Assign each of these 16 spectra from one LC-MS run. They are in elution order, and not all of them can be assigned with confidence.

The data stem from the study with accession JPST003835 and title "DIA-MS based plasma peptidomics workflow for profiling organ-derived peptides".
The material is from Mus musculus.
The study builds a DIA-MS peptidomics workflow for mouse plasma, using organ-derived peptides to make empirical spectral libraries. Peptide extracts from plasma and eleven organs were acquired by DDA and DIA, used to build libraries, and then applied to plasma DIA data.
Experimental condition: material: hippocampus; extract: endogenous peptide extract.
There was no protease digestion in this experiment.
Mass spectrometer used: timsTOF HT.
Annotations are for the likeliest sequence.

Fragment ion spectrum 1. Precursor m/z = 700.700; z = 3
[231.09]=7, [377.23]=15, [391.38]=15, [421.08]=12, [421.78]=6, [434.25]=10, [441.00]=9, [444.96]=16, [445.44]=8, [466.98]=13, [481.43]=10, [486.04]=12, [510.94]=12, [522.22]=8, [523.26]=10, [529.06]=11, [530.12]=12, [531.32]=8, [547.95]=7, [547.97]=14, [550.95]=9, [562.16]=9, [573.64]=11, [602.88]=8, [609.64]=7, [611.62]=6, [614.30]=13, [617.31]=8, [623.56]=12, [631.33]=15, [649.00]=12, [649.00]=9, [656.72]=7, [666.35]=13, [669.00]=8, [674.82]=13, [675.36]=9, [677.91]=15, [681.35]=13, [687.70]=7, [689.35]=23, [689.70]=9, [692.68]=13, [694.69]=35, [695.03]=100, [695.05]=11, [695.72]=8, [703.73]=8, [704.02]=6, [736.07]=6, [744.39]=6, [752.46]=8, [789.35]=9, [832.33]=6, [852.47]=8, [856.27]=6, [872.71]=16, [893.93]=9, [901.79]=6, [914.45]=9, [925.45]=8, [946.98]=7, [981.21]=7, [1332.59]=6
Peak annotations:
434.25,y7^2+
617.31,b11^2+
674.82,b12^2+
675.36,b6
694.69,precursor-H2O^3+
695.03,precursor-NH3^3+
752.46,y6
Candidates:
#1 GLQYRGRGSEEDRAPRPR - uncertain
Measured neutral mass: 2099.078 Da

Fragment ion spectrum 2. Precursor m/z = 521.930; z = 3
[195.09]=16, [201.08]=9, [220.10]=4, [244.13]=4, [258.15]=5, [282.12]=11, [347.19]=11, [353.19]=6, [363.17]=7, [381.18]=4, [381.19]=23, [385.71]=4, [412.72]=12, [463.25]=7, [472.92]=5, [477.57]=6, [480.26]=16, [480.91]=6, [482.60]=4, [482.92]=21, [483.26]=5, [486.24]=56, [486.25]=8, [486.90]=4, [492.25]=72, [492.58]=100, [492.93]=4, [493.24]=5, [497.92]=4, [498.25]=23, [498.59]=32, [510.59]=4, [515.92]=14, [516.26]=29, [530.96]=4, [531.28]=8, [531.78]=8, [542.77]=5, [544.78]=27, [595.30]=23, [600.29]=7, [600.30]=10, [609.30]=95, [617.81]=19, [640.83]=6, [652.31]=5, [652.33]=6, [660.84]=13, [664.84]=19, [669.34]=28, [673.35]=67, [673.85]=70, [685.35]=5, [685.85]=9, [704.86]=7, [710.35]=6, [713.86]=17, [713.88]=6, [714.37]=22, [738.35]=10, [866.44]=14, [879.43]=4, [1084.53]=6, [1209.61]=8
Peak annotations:
195.09,b2
244.13,int. GSV
282.12,b3
347.19,y3
353.19,a4
363.17,b4-H2O
381.19,b4
412.72,b8^2+
463.25,b9^2+
480.26,b5
515.92,precursor-H2O^3+
516.26,precursor-NH3^3+
542.77,y9^2+
544.78,b10^2+
600.29,b11-H2O^2+
609.30,b11^2+
664.84,b12-NH3^2+
673.35,b12^2+
673.85,b12^2+ 13C
685.35,y12^2+
704.86,y13-H2O^2+
713.86,y13^2+
879.43,y7-NH3
1084.53,y9
Candidates:
#1 HGSVVSTRTYEKEA - secure
Calculated monoisotopic mass: 1562.7689 Da
Bonds covered: 10 of 13
Measured neutral mass: 1562.768 Da
Order taken from the database: S6-R8, E13-A14

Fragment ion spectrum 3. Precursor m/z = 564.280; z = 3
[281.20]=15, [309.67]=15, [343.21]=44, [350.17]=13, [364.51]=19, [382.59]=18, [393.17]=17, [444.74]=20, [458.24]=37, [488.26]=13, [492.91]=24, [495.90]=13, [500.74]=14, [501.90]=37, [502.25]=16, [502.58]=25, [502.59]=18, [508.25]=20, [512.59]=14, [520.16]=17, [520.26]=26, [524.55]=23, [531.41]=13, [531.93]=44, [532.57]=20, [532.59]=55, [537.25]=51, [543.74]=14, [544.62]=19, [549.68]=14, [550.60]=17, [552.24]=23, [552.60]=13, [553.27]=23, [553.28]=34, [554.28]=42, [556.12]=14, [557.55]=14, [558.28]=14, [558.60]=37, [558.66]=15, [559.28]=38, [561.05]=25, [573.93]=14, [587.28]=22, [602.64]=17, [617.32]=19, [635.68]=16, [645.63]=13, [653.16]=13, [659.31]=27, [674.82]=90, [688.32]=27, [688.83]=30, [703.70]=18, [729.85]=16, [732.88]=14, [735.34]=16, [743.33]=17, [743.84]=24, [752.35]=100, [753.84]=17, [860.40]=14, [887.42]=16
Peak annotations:
309.67,b5^2+
343.21,y3
393.17,y7-H2O^2+
444.74,b8^2+
458.24,y4
488.26,b9^2+
537.25,y10^2+
558.28,precursor-H2O^3+
558.60,precursor-NH3^3+
587.28,y5
674.82,b12^2+
688.32,y12-NH3^2+
688.83,y12-NH3^2+ 13C
752.35,y13-NH3^2+
Candidates:
#1 GLQYRGRGSEEDRAP - probable
Calculated monoisotopic mass: 1689.8183 Da
Bonds covered: 6 of 14
Measured neutral mass: 1689.818 Da
Order taken from the database: G1-R5, G6-G8, R13-P15

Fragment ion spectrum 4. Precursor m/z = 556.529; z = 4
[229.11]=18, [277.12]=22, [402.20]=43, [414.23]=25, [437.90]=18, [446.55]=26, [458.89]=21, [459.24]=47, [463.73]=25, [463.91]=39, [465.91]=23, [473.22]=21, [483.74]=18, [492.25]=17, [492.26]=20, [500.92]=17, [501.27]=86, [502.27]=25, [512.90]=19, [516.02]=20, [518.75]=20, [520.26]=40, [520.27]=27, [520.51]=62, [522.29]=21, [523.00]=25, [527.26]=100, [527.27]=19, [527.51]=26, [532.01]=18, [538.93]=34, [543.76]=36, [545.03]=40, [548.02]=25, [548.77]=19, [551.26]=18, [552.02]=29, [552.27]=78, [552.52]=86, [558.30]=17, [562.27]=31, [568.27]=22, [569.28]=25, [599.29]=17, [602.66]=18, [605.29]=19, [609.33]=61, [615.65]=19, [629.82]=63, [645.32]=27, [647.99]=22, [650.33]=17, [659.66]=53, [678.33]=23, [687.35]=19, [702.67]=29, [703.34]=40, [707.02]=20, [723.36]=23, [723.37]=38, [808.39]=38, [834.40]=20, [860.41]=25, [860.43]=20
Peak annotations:
402.20,b4
414.23,int. GKEV
463.73,b9-H2O^2+
492.25,int. SKFE
500.92,b14^3+
501.27,b5
522.29,y4
538.93,b15^3+
552.02,precursor-H2O^4+
552.27,precursor-NH3^4+
552.52,precursor-NH3^4+ 13C
609.33,y5
629.82,b12^2+
659.66,b18^3+
678.33,b13-NH3^2+
702.67,b19^3+
723.36,y6
834.40,y7-NH3
Candidates:
#1 SGKEVKGEEKGENQNSKFEV - probable
Calculated monoisotopic mass: 2222.0815 Da
Bonds covered: 8 of 19
Measured neutral mass: 2222.087 Da
Order taken from the database: S1-E4, K6-E12, N13-Q14, K17-F18

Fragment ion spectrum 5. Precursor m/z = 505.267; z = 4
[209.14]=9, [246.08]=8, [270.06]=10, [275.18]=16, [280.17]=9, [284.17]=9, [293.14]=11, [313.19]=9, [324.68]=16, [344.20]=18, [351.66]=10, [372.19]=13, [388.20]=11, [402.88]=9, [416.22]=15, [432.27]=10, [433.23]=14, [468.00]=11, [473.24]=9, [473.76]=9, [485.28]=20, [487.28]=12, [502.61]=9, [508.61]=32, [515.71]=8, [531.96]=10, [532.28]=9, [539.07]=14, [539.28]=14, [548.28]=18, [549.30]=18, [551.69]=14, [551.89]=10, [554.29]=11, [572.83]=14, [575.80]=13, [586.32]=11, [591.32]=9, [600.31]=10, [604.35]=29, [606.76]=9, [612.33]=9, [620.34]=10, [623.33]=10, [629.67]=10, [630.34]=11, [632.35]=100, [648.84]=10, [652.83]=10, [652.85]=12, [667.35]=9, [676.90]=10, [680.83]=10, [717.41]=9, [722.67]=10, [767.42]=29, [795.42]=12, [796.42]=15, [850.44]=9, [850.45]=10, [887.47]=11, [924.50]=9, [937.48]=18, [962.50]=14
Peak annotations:
344.20,a3
372.19,b3
485.28,b4
531.96,b14^3+
532.28,b9-H2O^2+
539.28,y10-H2O^2+
548.28,y10^2+
575.80,b10-H2O^2+
586.32,b15^3+
604.35,a5
612.33,y11^2+
632.35,b5
717.41,int. PTRAYK
767.42,a6
795.42,b6
850.44,y7
937.48,y8
962.50,b8-H2O
Candidates:
#1 TRNIFYKGTSPTRAYKD - secure
Calculated monoisotopic mass: 2017.0381 Da
Bonds covered: 9 of 16
Measured neutral mass: 2017.039 Da
Order taken from the database: T1-N3, G8-T9, P11-A14, K16-D17

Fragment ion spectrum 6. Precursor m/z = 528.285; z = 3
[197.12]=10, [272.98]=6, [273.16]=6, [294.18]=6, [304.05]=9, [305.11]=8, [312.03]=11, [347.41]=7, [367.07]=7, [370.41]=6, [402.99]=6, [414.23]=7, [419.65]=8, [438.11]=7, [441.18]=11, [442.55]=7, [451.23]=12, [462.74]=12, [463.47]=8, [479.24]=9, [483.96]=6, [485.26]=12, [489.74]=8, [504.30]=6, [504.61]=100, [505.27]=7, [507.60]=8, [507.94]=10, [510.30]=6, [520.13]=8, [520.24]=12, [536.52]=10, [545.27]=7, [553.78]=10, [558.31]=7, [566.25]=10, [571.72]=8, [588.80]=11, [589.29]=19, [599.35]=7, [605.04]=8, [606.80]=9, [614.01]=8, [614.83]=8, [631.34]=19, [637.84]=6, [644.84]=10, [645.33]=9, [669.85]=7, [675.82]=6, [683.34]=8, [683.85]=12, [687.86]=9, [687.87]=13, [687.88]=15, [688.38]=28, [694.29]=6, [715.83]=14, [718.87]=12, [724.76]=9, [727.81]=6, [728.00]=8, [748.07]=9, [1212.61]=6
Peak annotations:
294.18,y2
451.23,b4
504.61,y11^3+
558.31,y8-NH3^2+
566.25,b5
588.80,b9^2+
631.34,y9^2+
645.33,b10^2+
687.87,y10^2+
718.87,b11^2+
Candidates:
#1 AHLEDKYRYLFK - probable
Calculated monoisotopic mass: 1581.8304 Da
Bonds covered: 8 of 11
Measured neutral mass: 1581.833 Da
Order taken from the database: K6-Y9

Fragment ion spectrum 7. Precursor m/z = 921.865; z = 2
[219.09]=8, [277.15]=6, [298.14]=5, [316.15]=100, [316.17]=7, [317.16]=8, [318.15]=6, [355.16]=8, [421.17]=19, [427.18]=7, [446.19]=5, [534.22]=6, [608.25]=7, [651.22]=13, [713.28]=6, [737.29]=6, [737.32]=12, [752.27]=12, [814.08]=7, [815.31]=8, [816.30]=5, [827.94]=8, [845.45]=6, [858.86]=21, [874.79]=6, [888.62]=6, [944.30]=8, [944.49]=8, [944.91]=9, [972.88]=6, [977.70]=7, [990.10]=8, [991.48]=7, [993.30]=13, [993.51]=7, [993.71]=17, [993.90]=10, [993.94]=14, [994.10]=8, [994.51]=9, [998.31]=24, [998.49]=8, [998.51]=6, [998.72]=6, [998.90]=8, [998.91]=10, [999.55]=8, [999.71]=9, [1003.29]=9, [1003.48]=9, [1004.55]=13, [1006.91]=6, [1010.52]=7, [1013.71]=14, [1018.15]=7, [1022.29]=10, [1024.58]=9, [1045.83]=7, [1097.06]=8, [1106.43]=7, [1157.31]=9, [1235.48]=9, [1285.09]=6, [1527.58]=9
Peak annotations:
219.09,y2
298.14,y3-H2O
316.15,y3
355.16,int. PQE
421.17,int. EYQ
427.18,y4-H2O
608.25,y5
737.29,y6
815.31,b7
1106.43,b9
1235.48,b10
1527.58,b12
Candidates:
#1 EDSPQEEYQEYEPEA - probable
Calculated monoisotopic mass: 1841.7115 Da
Bonds covered: 5 of 14
Measured neutral mass: 1841.715 Da
Order taken from the database: E1-E7, Y8-Q9, Y11-E12, E14-A15

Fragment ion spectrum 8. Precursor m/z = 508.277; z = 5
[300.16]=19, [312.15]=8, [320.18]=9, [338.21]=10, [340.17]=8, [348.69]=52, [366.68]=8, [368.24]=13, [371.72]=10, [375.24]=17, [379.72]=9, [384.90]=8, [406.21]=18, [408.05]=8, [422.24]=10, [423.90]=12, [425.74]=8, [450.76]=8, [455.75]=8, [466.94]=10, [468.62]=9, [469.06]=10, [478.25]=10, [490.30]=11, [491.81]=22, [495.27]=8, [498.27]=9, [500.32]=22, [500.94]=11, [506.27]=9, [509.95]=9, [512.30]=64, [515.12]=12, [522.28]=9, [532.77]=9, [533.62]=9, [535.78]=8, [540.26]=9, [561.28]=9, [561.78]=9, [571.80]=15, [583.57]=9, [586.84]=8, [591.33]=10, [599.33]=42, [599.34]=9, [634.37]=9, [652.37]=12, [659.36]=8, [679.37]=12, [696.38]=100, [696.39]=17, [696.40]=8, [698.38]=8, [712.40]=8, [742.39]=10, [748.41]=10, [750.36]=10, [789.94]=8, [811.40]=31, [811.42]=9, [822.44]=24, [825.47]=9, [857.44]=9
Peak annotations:
300.16,y5^2+
348.69,y6^2+
375.24,y3
406.21,y7^2+
466.94,b13^3+
478.25,int. PSHR
495.27,y4-NH3
506.27,y9^2+
512.30,y4
522.28,b10^2+
561.28,y10-H2O^2+
561.78,y10-NH3^2+
599.33,y5
696.38,y6
811.40,y7
Candidates:
#1 KAPSGRM[Oxidation]SVLKNLQSLDPSHRIS - probable
Calculated monoisotopic mass: 2536.3544 Da
Bonds covered: 8 of 22
Measured neutral mass: 2536.349 Da
Order taken from the database: K1-L10, K11-L13, S15-L16, R21-S23

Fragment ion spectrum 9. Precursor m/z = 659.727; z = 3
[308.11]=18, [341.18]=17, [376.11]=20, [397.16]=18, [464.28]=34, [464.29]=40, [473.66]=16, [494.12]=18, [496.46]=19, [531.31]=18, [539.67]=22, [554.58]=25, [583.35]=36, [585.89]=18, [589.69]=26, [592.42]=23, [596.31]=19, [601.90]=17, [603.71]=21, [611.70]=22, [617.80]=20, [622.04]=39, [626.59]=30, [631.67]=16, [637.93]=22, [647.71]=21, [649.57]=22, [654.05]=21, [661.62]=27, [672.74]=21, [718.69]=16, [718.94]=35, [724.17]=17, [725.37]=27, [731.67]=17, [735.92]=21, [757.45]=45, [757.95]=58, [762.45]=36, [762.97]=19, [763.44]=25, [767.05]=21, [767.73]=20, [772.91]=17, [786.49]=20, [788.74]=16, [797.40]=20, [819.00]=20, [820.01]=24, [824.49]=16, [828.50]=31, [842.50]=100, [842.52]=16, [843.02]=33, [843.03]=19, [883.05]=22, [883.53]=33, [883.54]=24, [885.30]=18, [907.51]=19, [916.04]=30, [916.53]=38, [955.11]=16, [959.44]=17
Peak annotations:
341.18,b3
464.29,y4
654.05,precursor-NH3^3+
718.94,y12^2+
757.45,b13^2+
757.95,b13^2+ 13C
762.45,y13^2+
819.00,y14^2+
842.50,b15^2+
907.51,b16-NH3^2+
916.04,b16^2+
Candidates:
#1 [Acetyl]-AVQISKKRKFVADGIFK - probable
Calculated monoisotopic mass: 1976.1571 Da
Bonds covered: 6 of 16
Measured neutral mass: 1976.159 Da
Order taken from the database: A1-Q3, K6-D13, G14-I15

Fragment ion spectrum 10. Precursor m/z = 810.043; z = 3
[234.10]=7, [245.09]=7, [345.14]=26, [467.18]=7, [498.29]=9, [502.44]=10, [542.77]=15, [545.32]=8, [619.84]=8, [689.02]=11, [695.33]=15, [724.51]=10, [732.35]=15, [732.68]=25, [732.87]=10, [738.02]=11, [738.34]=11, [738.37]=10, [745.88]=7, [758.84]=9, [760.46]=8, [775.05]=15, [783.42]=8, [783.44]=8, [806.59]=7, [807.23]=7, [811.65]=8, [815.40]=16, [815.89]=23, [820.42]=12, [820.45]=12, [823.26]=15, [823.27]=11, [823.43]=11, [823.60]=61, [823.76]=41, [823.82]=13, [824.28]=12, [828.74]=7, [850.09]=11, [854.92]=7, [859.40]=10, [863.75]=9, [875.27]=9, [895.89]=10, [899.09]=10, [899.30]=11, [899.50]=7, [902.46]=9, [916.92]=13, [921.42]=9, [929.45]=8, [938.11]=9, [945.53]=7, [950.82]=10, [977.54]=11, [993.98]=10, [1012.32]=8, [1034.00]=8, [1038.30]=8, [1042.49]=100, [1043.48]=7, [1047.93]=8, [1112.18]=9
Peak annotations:
345.14,b3
498.29,y4
542.77,y10^2+
695.33,y19^3+
738.02,y20^3+
758.84,y14^2+
783.42,y7
815.40,y15^2+
929.45,y17^2+
993.98,y18^2+
1042.49,y19^2+
Candidates:
#1 SEQPEEVLSSEEETAGVEHVRS - probable
Calculated monoisotopic mass: 2427.1038 Da
Bonds covered: 9 of 21
Measured neutral mass: 2427.107 Da
Order taken from the database: S1-E2, E6-V7, S9-E12, E13-A15, G16-E18, H19-S22

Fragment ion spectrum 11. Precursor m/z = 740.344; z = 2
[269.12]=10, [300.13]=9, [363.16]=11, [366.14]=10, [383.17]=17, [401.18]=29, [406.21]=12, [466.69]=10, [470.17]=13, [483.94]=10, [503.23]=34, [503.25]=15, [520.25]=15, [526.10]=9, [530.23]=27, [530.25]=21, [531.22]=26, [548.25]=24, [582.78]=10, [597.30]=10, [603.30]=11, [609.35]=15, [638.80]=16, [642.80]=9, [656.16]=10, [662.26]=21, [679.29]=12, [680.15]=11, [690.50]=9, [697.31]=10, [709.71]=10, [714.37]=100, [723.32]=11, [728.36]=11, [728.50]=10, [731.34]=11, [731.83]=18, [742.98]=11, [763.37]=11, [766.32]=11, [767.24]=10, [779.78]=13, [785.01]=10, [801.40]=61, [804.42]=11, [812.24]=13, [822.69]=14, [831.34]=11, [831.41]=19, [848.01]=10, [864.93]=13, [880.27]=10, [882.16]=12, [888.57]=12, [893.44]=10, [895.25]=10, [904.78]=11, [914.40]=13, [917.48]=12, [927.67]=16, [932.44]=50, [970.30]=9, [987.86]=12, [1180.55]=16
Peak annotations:
300.13,b3
363.16,int. NTF
383.17,b4-H2O
401.18,b4
530.23,b5-H2O
531.22,b5-NH3
548.25,b5
638.80,y10-H2O^2+
662.26,b6-NH3
679.29,b6
714.37,y5
731.34,precursor-H2O^2+
731.83,precursor-NH3^2+
766.32,b7
801.40,y6
932.44,y7
1180.55,y9
Candidates:
#1 NANTFMSPQQRW - probable
Calculated monoisotopic mass: 1478.6725 Da
Bonds covered: 5 of 11
Measured neutral mass: 1478.673 Da
Order taken from the database: N1-N3, P8-W12

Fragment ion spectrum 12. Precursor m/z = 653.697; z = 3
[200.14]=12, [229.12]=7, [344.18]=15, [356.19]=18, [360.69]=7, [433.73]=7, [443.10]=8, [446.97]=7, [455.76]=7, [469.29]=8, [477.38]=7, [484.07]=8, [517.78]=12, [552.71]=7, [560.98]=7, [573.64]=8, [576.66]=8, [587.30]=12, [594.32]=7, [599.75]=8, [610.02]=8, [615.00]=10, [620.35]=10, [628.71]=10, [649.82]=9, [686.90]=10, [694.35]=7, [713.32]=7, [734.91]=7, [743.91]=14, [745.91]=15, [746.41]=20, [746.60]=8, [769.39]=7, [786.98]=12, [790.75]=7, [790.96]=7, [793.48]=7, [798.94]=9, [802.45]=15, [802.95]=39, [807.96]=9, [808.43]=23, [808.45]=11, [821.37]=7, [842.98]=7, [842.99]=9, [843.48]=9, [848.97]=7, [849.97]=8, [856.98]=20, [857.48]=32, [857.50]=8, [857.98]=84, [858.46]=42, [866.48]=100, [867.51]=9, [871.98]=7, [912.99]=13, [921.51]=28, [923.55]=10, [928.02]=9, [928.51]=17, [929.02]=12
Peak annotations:
200.14,a2
229.12,y2-H2O
356.19,b3
587.30,y6
686.90,b11^2+
745.91,y13^2+
746.41,y13^2+ 13C
798.94,b14-NH3^2+
802.45,y14^2+
856.98,b15^2+
857.48,y15-H2O^2+
857.98,y15-NH3^2+
866.48,y15^2+
912.99,b16-NH3^2+
921.51,b16^2+
Candidates:
#1 NIQLLQQHLRQPGSVEV - probable
Calculated monoisotopic mass: 1958.0698 Da
Bonds covered: 6 of 16
Measured neutral mass: 1958.069 Da
Order taken from the database: N1-I2, L5-Q11, P12-V15

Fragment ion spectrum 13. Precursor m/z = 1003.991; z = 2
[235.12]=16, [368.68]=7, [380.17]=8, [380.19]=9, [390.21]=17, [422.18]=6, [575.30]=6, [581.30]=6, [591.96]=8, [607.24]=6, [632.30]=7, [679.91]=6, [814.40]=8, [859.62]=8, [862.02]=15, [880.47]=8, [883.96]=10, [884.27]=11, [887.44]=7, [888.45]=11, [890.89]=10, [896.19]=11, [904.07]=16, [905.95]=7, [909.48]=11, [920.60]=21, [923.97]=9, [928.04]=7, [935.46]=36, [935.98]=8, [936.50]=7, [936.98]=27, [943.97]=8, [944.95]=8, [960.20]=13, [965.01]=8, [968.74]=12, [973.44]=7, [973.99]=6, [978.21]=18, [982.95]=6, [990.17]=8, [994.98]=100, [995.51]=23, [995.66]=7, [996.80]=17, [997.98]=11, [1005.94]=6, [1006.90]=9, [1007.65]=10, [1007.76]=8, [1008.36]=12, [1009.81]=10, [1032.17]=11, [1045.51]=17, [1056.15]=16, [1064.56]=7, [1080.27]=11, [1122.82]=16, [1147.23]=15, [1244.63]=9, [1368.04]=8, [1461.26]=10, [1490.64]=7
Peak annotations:
235.12,b2
380.17,b3-H2O
390.21,y3
880.47,y7
887.44,b15^2+
935.46,y16^2+
994.98,precursor-H2O^2+
Candidates:
#1 HPYNFPEGNALTYIRNT - probable
Calculated monoisotopic mass: 2005.9646 Da
Bonds covered: 5 of 16
Measured neutral mass: 2005.967 Da
Order taken from the database: Y3-A10, L11-I14, N16-T17

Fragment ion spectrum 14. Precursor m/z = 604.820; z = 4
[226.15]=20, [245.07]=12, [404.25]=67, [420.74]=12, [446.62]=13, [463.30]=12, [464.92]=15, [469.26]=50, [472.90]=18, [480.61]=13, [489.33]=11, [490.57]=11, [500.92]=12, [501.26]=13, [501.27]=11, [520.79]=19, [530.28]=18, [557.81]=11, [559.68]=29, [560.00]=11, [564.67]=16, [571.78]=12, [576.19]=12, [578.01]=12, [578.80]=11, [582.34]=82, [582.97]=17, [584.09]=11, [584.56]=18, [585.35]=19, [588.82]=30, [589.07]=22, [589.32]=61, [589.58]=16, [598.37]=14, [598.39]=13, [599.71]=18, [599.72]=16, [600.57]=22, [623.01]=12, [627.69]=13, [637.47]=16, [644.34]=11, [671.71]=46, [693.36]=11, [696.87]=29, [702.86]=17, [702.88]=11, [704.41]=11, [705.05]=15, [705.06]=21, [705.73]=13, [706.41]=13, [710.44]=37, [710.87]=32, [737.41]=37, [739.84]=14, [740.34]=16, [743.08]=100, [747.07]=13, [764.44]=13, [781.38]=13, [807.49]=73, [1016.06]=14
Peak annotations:
404.25,y6^2+
469.26,y3
582.34,y4
588.82,precursor-CH4SO^4+
589.07,precursor-CH4SO^4+ 13C
600.57,precursor-NH3^4+
705.06,y17^3+
710.44,y5
739.84,b12-H2O^2+
740.34,b12-NH3^2+
743.08,y18^3+
807.49,y6
Candidates:
#1 [Acetyl]-M[Oxidation]NTSFTRKSHTFLPKLFFR - probable
Calculated monoisotopic mass: 2415.2522 Da
Bonds covered: 6 of 18
Measured neutral mass: 2415.251 Da
Order taken from the database: T3-L13, F17-R19

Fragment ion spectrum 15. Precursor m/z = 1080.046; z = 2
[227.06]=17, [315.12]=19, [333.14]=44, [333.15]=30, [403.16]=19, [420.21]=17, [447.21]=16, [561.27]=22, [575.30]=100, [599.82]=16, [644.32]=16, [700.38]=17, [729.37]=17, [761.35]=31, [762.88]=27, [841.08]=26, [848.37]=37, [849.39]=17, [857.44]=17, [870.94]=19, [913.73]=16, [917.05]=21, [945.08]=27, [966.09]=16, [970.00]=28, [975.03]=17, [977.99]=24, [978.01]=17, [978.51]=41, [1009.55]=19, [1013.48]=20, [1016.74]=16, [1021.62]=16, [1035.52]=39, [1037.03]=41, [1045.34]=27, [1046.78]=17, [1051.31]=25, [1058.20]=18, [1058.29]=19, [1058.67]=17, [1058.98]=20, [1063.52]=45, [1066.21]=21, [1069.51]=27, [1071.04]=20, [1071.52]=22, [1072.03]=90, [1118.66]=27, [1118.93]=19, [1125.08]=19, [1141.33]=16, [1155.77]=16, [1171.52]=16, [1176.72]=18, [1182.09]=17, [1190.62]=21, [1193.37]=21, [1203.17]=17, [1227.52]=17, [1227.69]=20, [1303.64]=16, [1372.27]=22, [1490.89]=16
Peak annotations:
315.12,y3-H2O
333.14,y3
403.16,int. SNSN
447.21,b4
575.30,b5
599.82,b11^2+
729.37,b7
761.35,y7
848.37,y8
857.44,b16^2+
978.01,b18^2+
1035.52,b19^2+
1071.04,precursor-H2O^2+
1071.52,precursor-NH3^2+
Candidates:
#1 MPAFKPGEQVLLSNSNLQDA - secure
Calculated monoisotopic mass: 2158.0729 Da
Bonds covered: 10 of 19
Measured neutral mass: 2158.077 Da
Order taken from the database: M1-F4, P6-G7, E8-L11, N14-N16

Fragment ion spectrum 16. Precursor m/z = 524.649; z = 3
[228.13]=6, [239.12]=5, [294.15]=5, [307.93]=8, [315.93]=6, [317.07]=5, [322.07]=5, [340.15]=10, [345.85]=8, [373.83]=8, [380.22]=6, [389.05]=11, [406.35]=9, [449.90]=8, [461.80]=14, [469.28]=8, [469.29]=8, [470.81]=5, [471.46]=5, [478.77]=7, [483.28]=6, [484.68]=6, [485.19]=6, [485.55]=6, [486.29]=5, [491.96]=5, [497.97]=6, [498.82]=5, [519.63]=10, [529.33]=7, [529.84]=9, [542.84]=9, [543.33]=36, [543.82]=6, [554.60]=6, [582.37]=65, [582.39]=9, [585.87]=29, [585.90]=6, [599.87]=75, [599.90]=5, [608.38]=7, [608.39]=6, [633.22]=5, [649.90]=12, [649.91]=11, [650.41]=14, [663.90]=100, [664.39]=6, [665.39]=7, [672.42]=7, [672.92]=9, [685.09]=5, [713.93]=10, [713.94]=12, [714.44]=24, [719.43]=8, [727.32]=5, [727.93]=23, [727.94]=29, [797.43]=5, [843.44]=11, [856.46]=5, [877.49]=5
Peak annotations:
461.80,b9^2+
469.29,b5
543.33,b10^2+
543.82,y9-NH3^2+
582.37,b6
599.87,b11^2+
663.90,b12^2+
664.39,y12-NH3^2+
719.43,b13-NH3^2+
727.93,b13^2+
877.49,y7
Candidates:
#1 ARLGALLARYIQQV - secure
Calculated monoisotopic mass: 1570.9307 Da
Bonds covered: 8 of 13
Measured neutral mass: 1570.925 Da
Order taken from the database: A1-A5, A8-R9